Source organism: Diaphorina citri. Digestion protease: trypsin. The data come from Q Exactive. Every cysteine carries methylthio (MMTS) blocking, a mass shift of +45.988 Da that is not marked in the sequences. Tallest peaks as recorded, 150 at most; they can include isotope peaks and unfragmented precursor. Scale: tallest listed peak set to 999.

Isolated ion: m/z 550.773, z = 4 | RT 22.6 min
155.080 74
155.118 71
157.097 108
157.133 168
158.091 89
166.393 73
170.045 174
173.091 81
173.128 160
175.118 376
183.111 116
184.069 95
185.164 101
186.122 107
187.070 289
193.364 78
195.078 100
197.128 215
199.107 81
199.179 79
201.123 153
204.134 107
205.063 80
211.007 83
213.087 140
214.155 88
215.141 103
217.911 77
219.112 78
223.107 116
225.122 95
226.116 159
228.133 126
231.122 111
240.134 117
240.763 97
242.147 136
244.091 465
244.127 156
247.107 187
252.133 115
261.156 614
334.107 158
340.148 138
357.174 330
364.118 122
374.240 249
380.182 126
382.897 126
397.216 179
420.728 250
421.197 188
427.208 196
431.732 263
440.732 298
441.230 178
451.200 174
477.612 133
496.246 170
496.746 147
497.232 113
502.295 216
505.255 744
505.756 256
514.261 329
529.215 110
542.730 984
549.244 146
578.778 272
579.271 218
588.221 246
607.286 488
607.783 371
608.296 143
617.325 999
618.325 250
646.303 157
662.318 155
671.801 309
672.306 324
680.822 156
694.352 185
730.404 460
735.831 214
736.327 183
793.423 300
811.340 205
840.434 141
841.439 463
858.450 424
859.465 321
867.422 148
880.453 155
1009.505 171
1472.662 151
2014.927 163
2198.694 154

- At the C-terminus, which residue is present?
  Lysine, symbol K.

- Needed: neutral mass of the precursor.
  Multiplying (m/z − 1.00728) by 4 gives a neutral mass of 2199.063 Da.

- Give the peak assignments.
  261.156 [y2+ +NK], 374.240 [y3+ +L], 502.295 [y4+ +Q], 617.325 [y5+ +D], 730.404 [y6+ +I], 858.450 [y7+ +Q], 694.352 [b6+], 793.423 [b7+ +V], 397.216 [b7++], 880.453 [b8+ +S], 440.732 [b8++], 1009.505 [b9+ +E], 505.255 [b9++], 578.778 [b10++ +M[+15.9949]], 607.286 [b11++ +G], 671.801 [b12++ +E], 735.831 [b13++ +Q], 244.127 [y2-NH3+], 841.439 [y7-NH3+], 420.728 [y7-H2O++], 514.261 [y9-NH3++], 431.732 [b8-H2O++], 496.246 [b9-H2O++], 187.070 [int DA], 205.063 [int M[+15.9949]G], 214.155 [int QI-CO], 228.133 [int LN], 242.147 [int QI], 244.091 [int DQ], 334.107 [int EM[+15.9949]G], 357.174 [int QID], 364.118 [int SEM[+15.9949]], 441.230 [b8++ iso1], 496.746 [b9-H2O++ iso1], 505.756 [b9++ iso1], 607.783 [b11++ iso1], 618.325 [y5+ iso1], 672.306 [b12++ iso1], 736.327 [b13++ iso1]

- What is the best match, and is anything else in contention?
  KKHNDAVSEM[+15.9949]GEQIDQLNK
Assignment confidence: 99%

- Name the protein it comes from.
  Myosin heavy chain, muscle-like (LOC103512418, A0A3Q0IZQ4), residues 434 to 452 (shared; other genes: 3).